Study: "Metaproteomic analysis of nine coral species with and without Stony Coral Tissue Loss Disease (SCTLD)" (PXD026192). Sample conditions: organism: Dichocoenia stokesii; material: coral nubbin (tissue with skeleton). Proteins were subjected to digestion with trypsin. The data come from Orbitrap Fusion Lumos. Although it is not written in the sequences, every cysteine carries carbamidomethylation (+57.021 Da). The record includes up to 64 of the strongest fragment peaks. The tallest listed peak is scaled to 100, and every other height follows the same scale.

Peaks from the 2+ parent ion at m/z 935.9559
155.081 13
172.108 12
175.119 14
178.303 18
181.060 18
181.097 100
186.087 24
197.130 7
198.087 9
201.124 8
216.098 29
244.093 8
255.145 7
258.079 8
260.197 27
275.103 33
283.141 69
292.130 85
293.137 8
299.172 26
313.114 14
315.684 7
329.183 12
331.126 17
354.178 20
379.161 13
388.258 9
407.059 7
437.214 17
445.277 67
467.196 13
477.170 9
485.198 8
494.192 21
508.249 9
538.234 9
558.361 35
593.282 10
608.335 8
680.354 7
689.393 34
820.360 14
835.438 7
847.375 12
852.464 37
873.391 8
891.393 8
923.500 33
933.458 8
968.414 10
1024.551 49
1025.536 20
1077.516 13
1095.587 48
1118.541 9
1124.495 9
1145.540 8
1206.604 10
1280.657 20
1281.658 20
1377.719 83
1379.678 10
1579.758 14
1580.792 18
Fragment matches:
- 260.20: y2
- 388.26: y3
- 445.28: y4
- 558.36: y5
- 852.46: y7
- 923.50: y8
- 1024.55: y9
- 1095.59: y10
- 1280.66: y12
- 1377.72: y13
- 292.13: b2
- 379.16: b3
- 494.19: b4
- 835.44: y7-NH3
- 680.35: y13-H2O++
- 275.10: b2-NH3
- 155.08: internal PG
- 186.09: internal GQ
- 198.09: internal QS-H2O
- 216.10: internal QS
- 283.14: internal PGQ
- 299.17: internal IGQ
- 313.11: internal QSD-H2O
- 331.13: internal QSD
- 354.18: internal PGQA
- 467.20: internal TAYM
- 1281.66: y12 13C
Matches:
  YQSDPGQATAYMIGQLK: 99%
Chemical formula: C82H127N21O27S | Precursor mass error: +2.2 ppm | Explained intensity: 62% | Backbone bonds with an ion: 12 of 16 | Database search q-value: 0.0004 | Precursor neutral mass: 1869.897 Da | Order not fixed by the main ion series: Y1-Q2, G6-Q7, Y11-M12, L16-K17